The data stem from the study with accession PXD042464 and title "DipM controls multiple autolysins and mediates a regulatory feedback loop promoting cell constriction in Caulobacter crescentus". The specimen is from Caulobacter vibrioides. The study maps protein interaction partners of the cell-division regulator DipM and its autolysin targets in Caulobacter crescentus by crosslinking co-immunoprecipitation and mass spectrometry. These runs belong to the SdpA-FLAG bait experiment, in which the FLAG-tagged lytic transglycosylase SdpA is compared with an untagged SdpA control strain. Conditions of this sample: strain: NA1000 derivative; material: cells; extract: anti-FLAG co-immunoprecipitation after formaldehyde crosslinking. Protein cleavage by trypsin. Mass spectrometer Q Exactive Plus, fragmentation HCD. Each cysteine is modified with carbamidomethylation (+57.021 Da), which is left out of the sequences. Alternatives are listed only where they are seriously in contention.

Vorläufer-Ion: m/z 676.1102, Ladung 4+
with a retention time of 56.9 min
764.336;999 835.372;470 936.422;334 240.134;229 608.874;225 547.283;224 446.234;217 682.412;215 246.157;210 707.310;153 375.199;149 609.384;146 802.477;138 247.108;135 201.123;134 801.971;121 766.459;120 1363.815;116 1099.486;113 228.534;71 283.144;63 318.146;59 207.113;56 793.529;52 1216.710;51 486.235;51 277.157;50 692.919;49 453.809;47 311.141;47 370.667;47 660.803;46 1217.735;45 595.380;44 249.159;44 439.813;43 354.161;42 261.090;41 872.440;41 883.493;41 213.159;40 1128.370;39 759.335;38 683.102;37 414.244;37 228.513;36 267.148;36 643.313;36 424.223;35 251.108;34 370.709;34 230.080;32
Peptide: ALKKGPVVLYFFPAAYTAGCTAEAR
How sure: 0.99
PTMs: only the fixed ones | Elemental formula: C126H193N31O33S | Monoisotopic mass: 2700.4098 Da | Matched intensity: 76% | Backbone bonds with an ion: 14 of 24 | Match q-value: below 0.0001 | Protein's organism: Caulobacter vibrioides | Order taken from the database: A1-V8, Y10-F11, P13-A14, A24-R25
Assignments: 213.159 is int(VL), 240.134 is int(PAA), 246.157 is y2, 249.159 is int(LY-CO), 277.157 is int(LY), 283.144 is int(YF-CO), 311.141 is int(YF), 354.161 is y6²⁺, 375.199 is y3, 424.223 is int(LYF), 446.234 is y4, 453.809 is b9²⁺, 547.283 is y5, 608.874 is b11²⁺, 660.803 is y13-H2O²⁺, 682.412 is b12²⁺, 707.310 is y6, 764.336 is y7, 766.459 is b14²⁺, 793.529 is b8, 801.971 is b15²⁺, 802.477 is b15²⁺+i, 835.372 is y8, 936.422 is y9, 1099.486 is y10, 1363.815 is b12